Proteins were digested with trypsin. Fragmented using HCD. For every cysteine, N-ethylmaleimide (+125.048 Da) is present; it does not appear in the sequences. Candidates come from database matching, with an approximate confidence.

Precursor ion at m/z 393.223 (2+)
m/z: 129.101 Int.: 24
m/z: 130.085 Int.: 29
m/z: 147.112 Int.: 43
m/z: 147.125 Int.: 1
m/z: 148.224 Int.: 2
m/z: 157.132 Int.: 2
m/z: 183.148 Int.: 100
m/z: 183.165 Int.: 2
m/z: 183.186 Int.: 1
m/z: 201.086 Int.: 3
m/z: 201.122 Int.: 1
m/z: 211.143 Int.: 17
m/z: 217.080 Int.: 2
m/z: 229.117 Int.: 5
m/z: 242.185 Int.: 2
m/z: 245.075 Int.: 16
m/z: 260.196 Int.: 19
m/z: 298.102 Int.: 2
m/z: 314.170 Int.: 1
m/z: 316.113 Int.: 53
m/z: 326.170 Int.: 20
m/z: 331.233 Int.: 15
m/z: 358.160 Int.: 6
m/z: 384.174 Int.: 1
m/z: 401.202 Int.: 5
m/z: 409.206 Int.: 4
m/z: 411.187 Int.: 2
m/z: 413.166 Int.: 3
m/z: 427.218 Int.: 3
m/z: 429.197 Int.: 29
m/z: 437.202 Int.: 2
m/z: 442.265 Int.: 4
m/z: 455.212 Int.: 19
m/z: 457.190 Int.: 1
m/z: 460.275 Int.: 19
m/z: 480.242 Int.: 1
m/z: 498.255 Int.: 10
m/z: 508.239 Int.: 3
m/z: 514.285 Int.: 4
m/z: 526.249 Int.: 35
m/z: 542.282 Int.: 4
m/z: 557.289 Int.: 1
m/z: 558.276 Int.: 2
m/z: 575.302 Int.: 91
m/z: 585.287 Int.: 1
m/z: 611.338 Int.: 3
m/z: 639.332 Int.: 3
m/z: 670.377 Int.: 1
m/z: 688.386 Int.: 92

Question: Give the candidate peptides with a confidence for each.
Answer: PIDEAIK [very strong, 99%]

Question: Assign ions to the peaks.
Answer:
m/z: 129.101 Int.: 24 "y1-18"
m/z: 130.085 Int.: 29 "y1-17"
m/z: 147.112 Int.: 43 "y1"
m/z: 147.125 Int.: 1 "n/a"
m/z: 148.224 Int.: 2 "n/a"
m/z: 157.132 Int.: 2 "n/a"
m/z: 183.148 Int.: 100 "a2"
m/z: 183.165 Int.: 2 "n/a"
m/z: 183.186 Int.: 1 "n/a"
m/z: 201.086 Int.: 3 "int. EA"
m/z: 201.122 Int.: 1 "int. ID-28"
m/z: 211.143 Int.: 17 "b2"
m/z: 217.080 Int.: 2 "int. DE-28"
m/z: 229.117 Int.: 5 "int. ID"
m/z: 242.185 Int.: 2 "y2-18"
m/z: 245.075 Int.: 16 "int. DE"
m/z: 260.196 Int.: 19 "y2"
m/z: 298.102 Int.: 2 "int. DEA-18"
m/z: 314.170 Int.: 1 "int. EAI"
m/z: 316.113 Int.: 53 "int. DEA"
m/z: 326.170 Int.: 20 "b3"
m/z: 331.233 Int.: 15 "y3"
m/z: 358.160 Int.: 6 "int. IDE"
m/z: 384.174 Int.: 1 "n/a"
m/z: 401.202 Int.: 5 "n/a"
m/z: 409.206 Int.: 4 "n/a"
m/z: 411.187 Int.: 2 "n/a"
m/z: 413.166 Int.: 3 "n/a"
m/z: 427.218 Int.: 3 "a4"
m/z: 429.197 Int.: 29 "int. IDEA"
m/z: 437.202 Int.: 2 "b4-18"
m/z: 442.265 Int.: 4 "y4-18"
m/z: 455.212 Int.: 19 "b4"
m/z: 457.190 Int.: 1 "n/a"
m/z: 460.275 Int.: 19 "y4"
m/z: 480.242 Int.: 1 "n/a"
m/z: 498.255 Int.: 10 "a5"
m/z: 508.239 Int.: 3 "b5-18"
m/z: 514.285 Int.: 4 "n/a"
m/z: 526.249 Int.: 35 "b5"
m/z: 542.282 Int.: 4 "n/a"
m/z: 557.289 Int.: 1 "y5-18"
m/z: 558.276 Int.: 2 "y5-17"
m/z: 575.302 Int.: 91 "y5"
m/z: 585.287 Int.: 1 "n/a"
m/z: 611.338 Int.: 3 "a6"
m/z: 639.332 Int.: 3 "b6"
m/z: 670.377 Int.: 1 "y6-18"
m/z: 688.386 Int.: 92 "y6"

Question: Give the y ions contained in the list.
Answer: y1, y2, y3, y4, y5 and y6.